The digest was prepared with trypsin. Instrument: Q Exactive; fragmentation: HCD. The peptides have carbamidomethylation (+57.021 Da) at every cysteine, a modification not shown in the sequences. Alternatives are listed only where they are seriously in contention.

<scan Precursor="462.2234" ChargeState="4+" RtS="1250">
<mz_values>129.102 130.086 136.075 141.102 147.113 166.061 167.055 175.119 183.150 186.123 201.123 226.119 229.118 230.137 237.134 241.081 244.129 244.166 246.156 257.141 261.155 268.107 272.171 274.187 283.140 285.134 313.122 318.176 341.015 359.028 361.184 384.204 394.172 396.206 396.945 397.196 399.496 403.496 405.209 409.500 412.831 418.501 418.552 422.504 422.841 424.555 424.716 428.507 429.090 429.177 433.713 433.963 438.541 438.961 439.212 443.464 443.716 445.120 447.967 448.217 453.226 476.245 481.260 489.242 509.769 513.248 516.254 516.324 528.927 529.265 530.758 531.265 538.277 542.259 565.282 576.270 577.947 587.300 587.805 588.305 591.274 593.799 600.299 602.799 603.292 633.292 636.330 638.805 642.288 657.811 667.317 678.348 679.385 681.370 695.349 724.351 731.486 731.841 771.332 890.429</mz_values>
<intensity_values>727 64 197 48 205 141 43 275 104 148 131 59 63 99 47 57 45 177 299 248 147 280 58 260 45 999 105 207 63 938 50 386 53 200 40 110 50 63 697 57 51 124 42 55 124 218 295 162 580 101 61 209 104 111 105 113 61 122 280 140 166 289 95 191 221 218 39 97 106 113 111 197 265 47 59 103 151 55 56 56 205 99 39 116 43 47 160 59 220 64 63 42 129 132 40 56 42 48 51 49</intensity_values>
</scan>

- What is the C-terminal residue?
  The residue is lysine (K).

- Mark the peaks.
  y(1) +K 147.11
y(2) +N 261.16
y(3) +G 318.18
y(4) +S 405.21
y(5) +A 476.25
y(6) +D 591.27
y(8) +GK(+114.04) 890.43
y(9)^2 +K 509.77
y(10)^2 +G 538.28
y(11)^2 +E 602.80
y(12)^2 +E 667.32
y(13)^2 +E 731.84
b(2) +FH 285.13
b(3) +V 384.20
b(4) +E 513.25
b(5) +E 642.29
b(6) +E 771.33
y(1)-18 129.10
y(1)-17 130.09
y(2)-17 244.13
y(10)-18^2 529.27
y(11)-18^2 593.80
a(2) 257.14

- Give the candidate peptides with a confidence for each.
  FHVEEEGKGK(+114.04)DASGNK
Match confidence: 0.85
Alternative assignments: FHVEEEGK(+114.04)GKDASGNK (0.10)